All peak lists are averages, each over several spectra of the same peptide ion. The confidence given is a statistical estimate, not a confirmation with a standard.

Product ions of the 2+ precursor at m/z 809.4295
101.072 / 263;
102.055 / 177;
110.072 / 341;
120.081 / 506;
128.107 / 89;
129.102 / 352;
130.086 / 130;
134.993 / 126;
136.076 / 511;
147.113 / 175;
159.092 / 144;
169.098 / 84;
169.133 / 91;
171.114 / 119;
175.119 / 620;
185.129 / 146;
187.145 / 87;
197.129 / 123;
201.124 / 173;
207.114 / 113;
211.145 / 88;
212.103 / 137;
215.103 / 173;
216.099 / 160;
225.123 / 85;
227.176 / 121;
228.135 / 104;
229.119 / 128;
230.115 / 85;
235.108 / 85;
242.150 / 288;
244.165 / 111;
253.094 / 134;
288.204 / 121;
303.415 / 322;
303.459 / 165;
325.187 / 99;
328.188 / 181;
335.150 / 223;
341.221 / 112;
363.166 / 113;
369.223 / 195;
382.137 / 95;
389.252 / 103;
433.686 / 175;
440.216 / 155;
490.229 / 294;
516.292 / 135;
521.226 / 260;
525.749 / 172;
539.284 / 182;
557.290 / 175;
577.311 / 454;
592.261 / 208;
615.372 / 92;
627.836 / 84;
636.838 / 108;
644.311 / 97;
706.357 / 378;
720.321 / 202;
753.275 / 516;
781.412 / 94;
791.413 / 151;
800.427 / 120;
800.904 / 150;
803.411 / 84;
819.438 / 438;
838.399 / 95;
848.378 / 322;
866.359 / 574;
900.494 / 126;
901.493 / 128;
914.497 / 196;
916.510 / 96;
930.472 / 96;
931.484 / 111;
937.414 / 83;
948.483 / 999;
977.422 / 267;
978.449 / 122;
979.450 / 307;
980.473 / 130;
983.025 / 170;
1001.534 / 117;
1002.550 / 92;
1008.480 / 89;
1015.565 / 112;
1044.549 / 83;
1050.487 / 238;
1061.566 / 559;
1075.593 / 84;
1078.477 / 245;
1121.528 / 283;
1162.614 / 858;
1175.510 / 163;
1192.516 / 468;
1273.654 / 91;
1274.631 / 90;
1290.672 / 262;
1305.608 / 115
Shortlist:
1. VDIQTIELEGMTLR (99%)
PTMs: none
Intensity explained: 33%
Cleavages seen: 11 of 13
Residues the ladder does not order: V1-D2, G10-M11
Fragment annotation: 101.072 immonium Q, 102.055 immonium E, 175.119 y(1), 215.103 b(2), 288.204 y(2), 328.188 b(3), 389.252 y(3), 539.284 b(5)-H2O, 557.290 b(5), 577.311 y(5), 636.838 y(11)-H2O++, 706.357 y(6), 781.412 b(7)-H2O, 800.427 parent-H2O++, 819.438 y(7), 930.472 y(8)-H2O, 931.484 y(8)-H2O isotope, 948.483 y(8), 1044.549 y(9)-NH3, 1061.566 y(9), 1162.614 y(10), 1273.654 y(11)-NH3, 1290.672 y(11)

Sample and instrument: The sample material stems from Escherichia coli. The fragmentation method was HCD.